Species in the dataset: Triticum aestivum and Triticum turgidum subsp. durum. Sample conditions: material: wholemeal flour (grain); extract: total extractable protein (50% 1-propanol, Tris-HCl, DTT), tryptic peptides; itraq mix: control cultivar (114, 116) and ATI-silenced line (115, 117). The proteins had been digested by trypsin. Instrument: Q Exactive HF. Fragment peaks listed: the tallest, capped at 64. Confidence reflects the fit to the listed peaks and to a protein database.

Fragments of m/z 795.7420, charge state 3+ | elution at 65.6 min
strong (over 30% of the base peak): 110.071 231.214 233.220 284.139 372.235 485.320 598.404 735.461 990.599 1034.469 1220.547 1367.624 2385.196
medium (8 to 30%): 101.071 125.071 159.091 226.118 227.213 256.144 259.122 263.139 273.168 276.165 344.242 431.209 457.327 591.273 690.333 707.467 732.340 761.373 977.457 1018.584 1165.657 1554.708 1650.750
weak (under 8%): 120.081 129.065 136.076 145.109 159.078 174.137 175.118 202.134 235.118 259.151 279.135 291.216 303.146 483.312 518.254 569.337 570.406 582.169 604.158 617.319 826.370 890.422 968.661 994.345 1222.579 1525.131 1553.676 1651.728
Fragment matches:
y1: 175.12
y2: 276.17
y5: 591.27
y6: 690.33
y7: 761.37
y8: 890.42
y9: 977.46
y10: 1034.47
y11: 1220.55
y12: 1367.62
y13: 1553.68
y14: 1650.75
b1: 202.13
b2: 273.17
b3: 372.24
b4: 485.32
b5: 598.40
b6: 735.46
b8: 1018.58
b9: 1165.66
a1: 174.14
a3: 344.24
a4: 457.33
a5: 570.41
a6: 707.47
a8: 990.60
p: 2385.20
internal-HP: 235.12
internal-PW-CO: 256.14
internal-PW: 284.14
internal-PWF: 431.21
imm. H: 110.07
imm. F: 120.08
imm. W: 159.09
intact tag: 145.11
Candidates, best first:
* [iTRAQ4plex]-GAVLIHPWFWGSEAVGEETR | 0.99
PTMs: an iTRAQ 4-plex tag on the N-terminus
Formula: C108[13C]3H161N28[15N]O30
Calculated monoisotopic mass: 2384.2035 Da
Cleavages seen: 17 of 19
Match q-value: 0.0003
Neutral mass: 2384.204 Da